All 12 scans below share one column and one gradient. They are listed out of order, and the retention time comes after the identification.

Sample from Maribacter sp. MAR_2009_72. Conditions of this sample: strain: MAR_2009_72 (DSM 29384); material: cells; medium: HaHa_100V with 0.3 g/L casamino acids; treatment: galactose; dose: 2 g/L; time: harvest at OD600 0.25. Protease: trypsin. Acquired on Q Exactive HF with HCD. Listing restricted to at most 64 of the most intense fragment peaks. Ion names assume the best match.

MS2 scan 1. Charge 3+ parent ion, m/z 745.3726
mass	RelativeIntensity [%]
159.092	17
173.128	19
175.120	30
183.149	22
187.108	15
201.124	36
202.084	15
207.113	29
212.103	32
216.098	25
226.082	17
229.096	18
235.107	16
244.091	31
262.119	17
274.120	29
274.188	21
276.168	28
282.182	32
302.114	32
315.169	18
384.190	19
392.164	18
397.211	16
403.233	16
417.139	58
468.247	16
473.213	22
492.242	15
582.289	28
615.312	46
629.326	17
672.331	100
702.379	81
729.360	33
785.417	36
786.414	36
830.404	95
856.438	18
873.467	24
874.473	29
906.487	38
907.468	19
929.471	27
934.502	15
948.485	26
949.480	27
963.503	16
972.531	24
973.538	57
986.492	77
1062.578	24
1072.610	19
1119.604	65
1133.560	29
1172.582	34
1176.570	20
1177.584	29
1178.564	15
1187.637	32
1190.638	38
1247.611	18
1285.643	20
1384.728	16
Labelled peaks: a2 = 173.128, b2 = 201.124, b3 = 315.169, b4-H2O = 384.190, y3 = 397.211, y4 = 468.247, internal NPNF = 473.213, y5 = 582.289, y11-H2O^2+ = 615.312, b6 = 629.326, y6 = 729.360, y7 = 830.404, y8 = 929.471, y9 = 986.492, y10 = 1133.560, y11 = 1247.611
What it could be:
#1 LSNSINPNFNFGVTFNASYK | 0.90
Recorded at 68.3 min

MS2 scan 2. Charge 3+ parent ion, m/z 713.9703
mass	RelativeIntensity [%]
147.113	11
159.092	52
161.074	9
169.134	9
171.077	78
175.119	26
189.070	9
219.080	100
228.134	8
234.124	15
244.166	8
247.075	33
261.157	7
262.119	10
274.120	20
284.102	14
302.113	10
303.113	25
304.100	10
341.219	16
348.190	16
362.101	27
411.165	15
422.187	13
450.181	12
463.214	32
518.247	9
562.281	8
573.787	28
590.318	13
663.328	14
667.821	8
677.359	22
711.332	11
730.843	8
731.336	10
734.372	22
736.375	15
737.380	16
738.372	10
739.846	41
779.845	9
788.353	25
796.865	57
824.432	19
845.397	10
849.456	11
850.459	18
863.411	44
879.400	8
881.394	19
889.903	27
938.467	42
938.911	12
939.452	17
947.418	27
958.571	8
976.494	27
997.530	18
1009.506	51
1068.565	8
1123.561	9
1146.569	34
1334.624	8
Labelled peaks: imm. W = 159.092, internal GM-CO = 161.074, y1 = 175.119, internal GM = 189.070, a2 = 219.080, internal NF-CO = 234.124, b2 = 247.075, internal NF = 262.119, internal DW-CO = 274.120, internal DW = 302.113, b3 = 362.101, y10^2+ = 573.787, y5 = 590.318, y12^2+ = 667.821, y6 = 677.359, y13^2+ = 711.332, y14-H2O^2+ = 730.843, y14-NH3^2+ = 731.336, y14^2+ = 739.846, y15-NH3^2+ = 788.353, y15^2+ = 796.865, y7 = 824.432, y16-NH3^2+ = 881.394, y16^2+ = 889.903, y8 = 938.467, y17-NH3^2+ = 938.911, y17^2+ = 947.418, y9 = 1009.506, y10 = 1146.569, y12 = 1334.624
What it could be:
#1 DMDWNGSGMHANFSNSTLR | 0.99
Recorded at 53.1 min

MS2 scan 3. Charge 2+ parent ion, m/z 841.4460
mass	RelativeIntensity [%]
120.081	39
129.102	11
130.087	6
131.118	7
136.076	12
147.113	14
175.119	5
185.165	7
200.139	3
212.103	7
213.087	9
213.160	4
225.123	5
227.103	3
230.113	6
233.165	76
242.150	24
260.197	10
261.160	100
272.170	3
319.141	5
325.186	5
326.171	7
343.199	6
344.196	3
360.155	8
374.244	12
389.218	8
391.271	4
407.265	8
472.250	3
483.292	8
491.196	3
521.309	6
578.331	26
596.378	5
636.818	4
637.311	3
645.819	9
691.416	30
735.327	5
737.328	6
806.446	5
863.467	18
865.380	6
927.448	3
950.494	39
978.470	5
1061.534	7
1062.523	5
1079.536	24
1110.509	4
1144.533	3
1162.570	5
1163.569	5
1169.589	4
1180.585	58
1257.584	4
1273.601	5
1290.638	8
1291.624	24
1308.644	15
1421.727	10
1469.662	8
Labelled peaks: imm. F = 120.081, y1-H2O = 129.102, y1-NH3 = 130.087, y1 = 147.113, internal QT-H2O = 212.103, internal QT = 230.113, a2 = 233.165, internal IQ = 242.150, y2 = 260.197, b2 = 261.160, internal GNF = 319.141, internal IQT-H2O = 325.186, internal IQT = 343.199, b3 = 374.244, internal FIQ = 389.218, y3 = 407.265, y4 = 521.309, y5 = 578.331, y12-H2O^2+ = 645.819, y6 = 691.416, y7 = 806.446, y8 = 863.467, y9 = 950.494, y10-H2O = 1061.534, y10 = 1079.536, y11-H2O = 1162.570, y11-NH3 = 1163.569, y11 = 1180.585, y12-H2O = 1290.638, y12-NH3 = 1291.624, y12 = 1308.644, y13 = 1421.727
What it could be:
#1 LFIQTESGDIGNFLK | 0.99
Recorded at 68.5 min

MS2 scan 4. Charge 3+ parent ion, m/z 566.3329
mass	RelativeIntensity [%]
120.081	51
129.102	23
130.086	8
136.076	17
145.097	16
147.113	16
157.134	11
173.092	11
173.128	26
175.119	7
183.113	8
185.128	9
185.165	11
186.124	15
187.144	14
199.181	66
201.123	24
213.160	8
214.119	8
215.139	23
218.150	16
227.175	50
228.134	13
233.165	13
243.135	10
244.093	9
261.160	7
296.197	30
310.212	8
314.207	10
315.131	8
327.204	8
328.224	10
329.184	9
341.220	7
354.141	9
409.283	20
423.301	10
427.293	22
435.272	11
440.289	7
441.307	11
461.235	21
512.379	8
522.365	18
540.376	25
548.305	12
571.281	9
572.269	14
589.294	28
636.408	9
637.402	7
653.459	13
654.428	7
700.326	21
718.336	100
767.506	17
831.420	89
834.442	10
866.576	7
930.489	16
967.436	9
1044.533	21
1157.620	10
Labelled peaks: y1-H2O = 129.102, y1-NH3 = 130.086, y1 = 147.113, internal LV-CO = 185.165, internal NV-CO = 186.124, internal TL-CO = 187.144, a2 = 199.181, y2-NH3 = 201.123, internal LV = 213.160, internal NV = 214.119, internal TL = 215.139, y2 = 218.150, b2 = 227.175, internal IN = 228.134, internal LE = 243.135, internal NE = 244.093, internal LVT-H2O = 296.197, internal TLI-H2O = 310.212, internal LVT = 314.207, internal NEA = 315.131, internal INV = 327.204, internal TLI = 328.224, y3-H2O = 329.184, internal LIN = 341.220, b4-H2O = 409.283, b4 = 427.293, internal LINV = 440.289, y4 = 461.235, a5 = 512.379, b5-H2O = 522.365, b5 = 540.376, y5-H2O = 571.281, y5-NH3 = 572.269, y5 = 589.294, b6 = 653.459, y6-H2O = 700.326, y6 = 718.336, b7 = 767.506, y7 = 831.420, b8 = 866.576, y8 = 930.489, y9 = 1044.533, y10 = 1157.620
What it could be:
#1 ILVTLINVLEQNEAK | 0.98
Recorded at 75.6 min

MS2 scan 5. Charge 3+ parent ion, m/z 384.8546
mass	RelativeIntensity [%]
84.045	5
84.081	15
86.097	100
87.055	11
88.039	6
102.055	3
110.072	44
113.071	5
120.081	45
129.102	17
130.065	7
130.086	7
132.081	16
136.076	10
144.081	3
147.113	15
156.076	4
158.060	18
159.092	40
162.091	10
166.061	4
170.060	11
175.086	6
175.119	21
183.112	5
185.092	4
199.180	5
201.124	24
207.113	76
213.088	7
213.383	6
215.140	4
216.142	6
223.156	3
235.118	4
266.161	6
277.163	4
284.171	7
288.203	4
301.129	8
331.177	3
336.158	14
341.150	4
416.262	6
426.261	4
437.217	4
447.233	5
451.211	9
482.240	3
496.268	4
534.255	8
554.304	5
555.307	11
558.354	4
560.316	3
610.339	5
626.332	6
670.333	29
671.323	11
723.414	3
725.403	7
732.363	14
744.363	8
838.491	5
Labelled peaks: imm. K-NH3 = 84.081, imm. L/I = 86.097, imm. D = 88.039, imm. H = 110.072, imm. F = 120.081, y1-H2O = 129.102, y1-NH3 = 130.086, imm. Y = 136.076, y1 = 147.113, imm. W = 159.092, a2 = 207.113, y2-H2O = 266.161, y2 = 284.171, internal YH = 301.129, y3 = 447.233, y7-NH3^2+ = 451.211, y4 = 560.316, y6 = 732.363
What it could be:
#1 SFWGDIYHK | 0.98
Recorded at 49.9 min

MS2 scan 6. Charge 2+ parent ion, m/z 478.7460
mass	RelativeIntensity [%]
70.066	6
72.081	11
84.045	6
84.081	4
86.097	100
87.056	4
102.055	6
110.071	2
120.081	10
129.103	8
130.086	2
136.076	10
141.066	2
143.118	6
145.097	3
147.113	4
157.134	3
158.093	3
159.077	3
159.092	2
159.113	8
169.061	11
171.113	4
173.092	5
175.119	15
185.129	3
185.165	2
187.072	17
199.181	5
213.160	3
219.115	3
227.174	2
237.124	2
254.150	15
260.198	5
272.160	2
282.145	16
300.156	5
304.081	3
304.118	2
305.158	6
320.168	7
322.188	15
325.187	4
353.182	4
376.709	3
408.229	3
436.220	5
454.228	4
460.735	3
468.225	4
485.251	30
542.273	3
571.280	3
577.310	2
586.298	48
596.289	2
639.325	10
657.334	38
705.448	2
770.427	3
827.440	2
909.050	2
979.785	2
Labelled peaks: imm. E-H2O = 84.045, imm. L/I = 86.097, a1 = 102.055, imm. F = 120.081, imm. Y = 136.076, internal GL-CO = 143.118, internal AT-CO = 145.097, internal LA-CO = 157.134, y1-NH3 = 158.093, a2 = 159.077, b2-H2O = 169.061, internal GL = 171.113, internal AT = 173.092, y1 = 175.119, internal LA = 185.129, b2 = 187.072, a3 = 272.160, b3-H2O = 282.145, b3 = 300.156, y2-NH3 = 305.158, y5-H2O^2+ = 320.168, y2 = 322.188, b4-H2O = 353.182, y6-H2O^2+ = 376.709, b5-H2O = 454.228, y3-NH3 = 468.225, y3 = 485.251, y4 = 586.298, y5-H2O = 639.325, y5 = 657.334, y6 = 770.427, y7 = 827.440
What it could be:
#1 EGLATYFR | 0.99
Recorded at 49.5 min

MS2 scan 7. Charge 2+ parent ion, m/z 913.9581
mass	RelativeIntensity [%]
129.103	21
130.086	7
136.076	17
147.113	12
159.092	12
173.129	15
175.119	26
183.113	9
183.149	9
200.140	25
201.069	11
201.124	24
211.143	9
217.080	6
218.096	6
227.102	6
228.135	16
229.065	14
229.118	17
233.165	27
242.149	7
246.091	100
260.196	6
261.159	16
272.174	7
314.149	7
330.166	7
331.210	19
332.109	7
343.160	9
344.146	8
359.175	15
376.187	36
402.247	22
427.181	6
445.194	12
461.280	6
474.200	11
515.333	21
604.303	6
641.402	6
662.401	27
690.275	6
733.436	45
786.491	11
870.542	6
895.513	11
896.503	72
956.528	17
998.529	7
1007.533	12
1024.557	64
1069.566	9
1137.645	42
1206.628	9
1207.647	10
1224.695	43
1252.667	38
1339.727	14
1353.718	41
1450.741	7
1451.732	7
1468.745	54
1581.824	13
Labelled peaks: imm. Y = 136.076, y1 = 175.119, internal NI-CO = 200.140, internal ID-CO = 201.124, internal DT = 217.080, a2 = 218.096, internal NI = 228.135, b2-NH3 = 229.065, internal ID = 229.118, internal LQ = 242.149, b2 = 246.091, internal IDT = 330.166, y3 = 331.210, internal DTD = 332.109, internal NID = 343.160, b3 = 359.175, y4 = 402.247, internal IDTD = 445.194, b4 = 474.200, y5 = 515.333, y6 = 662.401, b6 = 690.275, y7 = 733.436, y8 = 896.503, y9-NH3 = 1007.533, y9 = 1024.557, y10 = 1137.645, y11 = 1252.667, y12 = 1353.718, y13-H2O = 1450.741, y13-NH3 = 1451.732, y13 = 1468.745, y14 = 1581.824
What it could be:
#1 MNIDTDLQYAFLAGVR | 0.99
Further peaks fit a co-eluting peptide: FLDIDPNNIANIEVLK, charge 2, m/z 914.50; its peaks: y1 = 147.113, y2 = 260.196, b2 = 261.159, b3 = 376.187, b5 = 604.303, y11 = 1224.695, y12 = 1339.727
Recorded at 78.4 min

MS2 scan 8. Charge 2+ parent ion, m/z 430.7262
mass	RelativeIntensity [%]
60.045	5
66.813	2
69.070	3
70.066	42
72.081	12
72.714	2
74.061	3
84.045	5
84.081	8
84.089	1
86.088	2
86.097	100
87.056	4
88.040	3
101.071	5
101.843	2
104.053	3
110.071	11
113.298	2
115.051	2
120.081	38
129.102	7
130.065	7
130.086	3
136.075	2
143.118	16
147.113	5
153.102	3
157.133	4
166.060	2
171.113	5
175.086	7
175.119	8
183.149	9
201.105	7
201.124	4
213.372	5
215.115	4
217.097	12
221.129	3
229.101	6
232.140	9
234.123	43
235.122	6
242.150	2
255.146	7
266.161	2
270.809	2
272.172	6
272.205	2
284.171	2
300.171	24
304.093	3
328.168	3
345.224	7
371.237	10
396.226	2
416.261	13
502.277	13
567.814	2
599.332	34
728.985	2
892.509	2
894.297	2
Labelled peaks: imm. P = 70.066, imm. V = 72.081, a1 = 87.056, imm. M = 104.053, imm. F = 120.081, y1 = 175.119, internal PM-CO = 201.105, internal PM = 229.101, a2 = 234.123, y2-NH3 = 255.146, y2 = 272.172, y5^2+ = 300.171, internal PMV = 328.168, y3 = 371.237, y4 = 502.277, y5 = 599.332
What it could be:
#1 NFPMVPR | 0.98
Recorded at 39.9 min

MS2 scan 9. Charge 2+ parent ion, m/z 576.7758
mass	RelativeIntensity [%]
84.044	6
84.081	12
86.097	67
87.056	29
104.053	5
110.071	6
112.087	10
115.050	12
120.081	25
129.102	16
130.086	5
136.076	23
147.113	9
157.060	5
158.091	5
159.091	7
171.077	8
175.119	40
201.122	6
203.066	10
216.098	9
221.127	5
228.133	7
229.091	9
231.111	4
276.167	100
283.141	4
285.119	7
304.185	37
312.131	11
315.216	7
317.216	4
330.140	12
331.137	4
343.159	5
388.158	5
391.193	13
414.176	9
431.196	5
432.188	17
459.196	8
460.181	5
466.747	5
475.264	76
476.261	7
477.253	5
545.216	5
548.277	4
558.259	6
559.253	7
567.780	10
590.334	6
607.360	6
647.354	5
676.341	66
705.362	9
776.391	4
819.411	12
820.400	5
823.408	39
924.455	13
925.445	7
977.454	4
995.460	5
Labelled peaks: a2 = 87.056, imm. R-NH3 = 112.087, b2 = 115.050, imm. F = 120.081, y1-NH3 = 158.091, imm. W = 159.091, y1 = 175.119, internal NT = 216.098, b3 = 229.091, y2 = 276.167, b4-H2O = 312.131, b4 = 330.140, y3 = 391.193, b5-H2O = 459.196, b5-NH3 = 460.181, b6-NH3 = 559.253, y5 = 676.341, y6 = 823.408, y7 = 924.455
What it could be:
#1 GGNTFVWDTR | 0.99
Recorded at 47.7 min

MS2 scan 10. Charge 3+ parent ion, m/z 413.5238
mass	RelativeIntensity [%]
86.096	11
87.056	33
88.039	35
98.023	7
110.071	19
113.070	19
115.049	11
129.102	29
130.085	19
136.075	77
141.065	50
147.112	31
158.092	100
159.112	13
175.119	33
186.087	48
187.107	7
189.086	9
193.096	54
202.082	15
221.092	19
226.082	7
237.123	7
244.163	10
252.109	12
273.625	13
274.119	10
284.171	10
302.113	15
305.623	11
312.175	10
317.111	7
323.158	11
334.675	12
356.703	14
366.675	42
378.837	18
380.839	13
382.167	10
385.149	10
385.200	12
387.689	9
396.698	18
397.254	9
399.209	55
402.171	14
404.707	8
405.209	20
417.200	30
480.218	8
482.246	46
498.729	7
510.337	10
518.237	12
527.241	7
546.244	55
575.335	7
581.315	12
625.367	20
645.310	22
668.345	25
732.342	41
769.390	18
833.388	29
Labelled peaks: a1 = 87.056, imm. H = 110.071, imm. Y = 136.075, a2 = 158.092, internal SV-CO = 159.112, y1 = 175.119, b2 = 186.087, internal SV = 187.107, internal TS = 189.086, internal GY-CO = 193.096, internal GY = 221.092, b3-NH3 = 226.082, y4^2+ = 273.625, y2 = 312.175, y5^2+ = 323.158, y6-CH4SO^2+ = 334.675, y6^2+ = 366.675, y7-CH4SO^2+ = 385.200, y3 = 399.209, y7^2+ = 417.200, y4-CH4SO = 482.246, y8^2+ = 498.729, y9-H2O^2+ = 518.237, y9^2+ = 527.241, y4 = 546.244, y5-CH4SO = 581.315, y5 = 645.310, y6-CH4SO = 668.345, y6 = 732.342, y7-CH4SO = 769.390, y7 = 833.388
What it could be:
#1 NAGYTSVM(+15.99)SHR | 0.99
Recorded at 13.4 min

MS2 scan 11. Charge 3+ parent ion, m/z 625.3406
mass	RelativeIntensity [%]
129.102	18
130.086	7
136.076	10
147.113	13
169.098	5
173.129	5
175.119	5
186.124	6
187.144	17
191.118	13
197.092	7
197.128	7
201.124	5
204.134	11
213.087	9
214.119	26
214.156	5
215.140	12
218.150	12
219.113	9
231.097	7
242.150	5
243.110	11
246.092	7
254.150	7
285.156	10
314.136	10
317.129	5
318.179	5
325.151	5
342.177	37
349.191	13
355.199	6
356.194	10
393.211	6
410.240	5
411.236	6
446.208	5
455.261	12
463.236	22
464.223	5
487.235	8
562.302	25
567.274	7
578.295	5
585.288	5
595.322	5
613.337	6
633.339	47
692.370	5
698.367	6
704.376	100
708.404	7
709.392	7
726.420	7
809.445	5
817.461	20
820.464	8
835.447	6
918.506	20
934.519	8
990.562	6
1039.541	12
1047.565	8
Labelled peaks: y1-H2O = 129.102, y1-NH3 = 130.086, y1 = 147.113, a2 = 186.124, internal TL-CO = 187.144, b2-NH3 = 197.092, internal TL-H2O = 197.128, y2-NH3 = 201.124, internal TE-H2O = 213.087, b2 = 214.119, internal QI-CO = 214.156, internal TL = 215.140, y2 = 218.150, internal TE = 231.097, internal QI = 242.150, internal NQ = 243.110, internal NM = 246.092, internal AVN = 285.156, internal NMA = 317.129, b3-NH3 = 325.151, b3 = 342.177, y3 = 349.191, internal NQI = 356.194, y4-NH3 = 446.208, b4 = 455.261, y4 = 463.236, y5 = 562.302, b6-H2O = 595.322, b6 = 613.337, y6 = 633.339, y7 = 704.376, b7-H2O = 708.404, b7-NH3 = 709.392, b7 = 726.420, b8-H2O = 809.445, y8 = 817.461, y9 = 918.506, b10-H2O = 1039.541
What it could be:
#1 VNQIGTLTETIAAVNMAK | 0.99
Recorded at 65.2 min

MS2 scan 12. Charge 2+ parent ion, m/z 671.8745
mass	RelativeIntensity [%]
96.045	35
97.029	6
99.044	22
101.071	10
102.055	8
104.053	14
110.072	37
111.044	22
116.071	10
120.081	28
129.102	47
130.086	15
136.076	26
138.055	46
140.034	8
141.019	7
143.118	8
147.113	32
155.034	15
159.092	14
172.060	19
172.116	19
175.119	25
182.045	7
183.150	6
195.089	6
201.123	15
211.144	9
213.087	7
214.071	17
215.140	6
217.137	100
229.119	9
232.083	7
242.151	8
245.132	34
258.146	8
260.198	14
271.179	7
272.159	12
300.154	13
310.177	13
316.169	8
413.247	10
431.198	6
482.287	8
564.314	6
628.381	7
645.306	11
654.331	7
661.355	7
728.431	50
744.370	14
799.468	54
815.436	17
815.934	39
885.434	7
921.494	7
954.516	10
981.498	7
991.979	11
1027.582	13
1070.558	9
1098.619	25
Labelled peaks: imm. M = 104.053, y1-H2O = 129.102, y1-NH3 = 130.086, y1 = 147.113, a2 = 217.137, b2 = 245.132, y2 = 260.198, internal IAD = 300.154, b3 = 316.169, b4 = 431.198, y7 = 728.431, y8 = 799.468, y10 = 1027.582, y11 = 1098.619
What it could be:
#1 MIADIAPGNISIK | 0.99
Recorded at 52.2 min